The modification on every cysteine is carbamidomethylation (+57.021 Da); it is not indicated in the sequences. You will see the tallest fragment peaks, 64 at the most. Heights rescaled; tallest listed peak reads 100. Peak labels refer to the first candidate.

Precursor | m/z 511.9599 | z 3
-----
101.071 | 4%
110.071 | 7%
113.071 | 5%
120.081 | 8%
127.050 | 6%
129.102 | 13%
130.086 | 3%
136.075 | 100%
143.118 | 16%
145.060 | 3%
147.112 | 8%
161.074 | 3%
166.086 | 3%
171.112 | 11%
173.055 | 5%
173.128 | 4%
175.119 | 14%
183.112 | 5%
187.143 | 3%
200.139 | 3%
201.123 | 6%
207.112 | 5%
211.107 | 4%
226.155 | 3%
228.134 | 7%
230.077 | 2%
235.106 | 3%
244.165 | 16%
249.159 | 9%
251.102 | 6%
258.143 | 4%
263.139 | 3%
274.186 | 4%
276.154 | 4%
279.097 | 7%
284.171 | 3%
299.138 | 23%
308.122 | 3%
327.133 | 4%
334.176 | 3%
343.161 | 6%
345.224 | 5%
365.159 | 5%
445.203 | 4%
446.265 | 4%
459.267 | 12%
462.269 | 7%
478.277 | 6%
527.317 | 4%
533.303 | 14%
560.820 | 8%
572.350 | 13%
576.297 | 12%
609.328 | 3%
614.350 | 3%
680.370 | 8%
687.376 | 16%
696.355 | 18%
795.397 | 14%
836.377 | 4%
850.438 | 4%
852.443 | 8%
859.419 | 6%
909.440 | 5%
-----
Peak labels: immonium Q at 101.071 | y1-H2O+ at 129.102 | y1-NH3+ at 130.086 | y1+ at 147.112 | a2+ at 171.112 | y2-H2O+ at 226.155 | y2+ at 244.165 | a3+ at 258.143 | y14+++ at 478.277 | y5+ at 527.317 | y11++ at 560.820 | y6+ at 614.350
Proposed peptides: {"TPSKPPAQLSPSVPK": "90%"}
Modifications: none
Chemical formula: C69H116N18O21
Monoisotopic mass: 1532.8562 Da
Precursor mass error: +1.1 ppm
Bonds covered: 6 of 14
Taxon: Homo sapiens
Order not shown by the fragments: P2-K4, P5-L9, P11-V13

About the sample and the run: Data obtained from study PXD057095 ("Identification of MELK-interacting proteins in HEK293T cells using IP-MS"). Sample species: Homo sapiens. The protease used was trypsin. Fragment spectra were generated by HCD and measured on Q Exactive HF.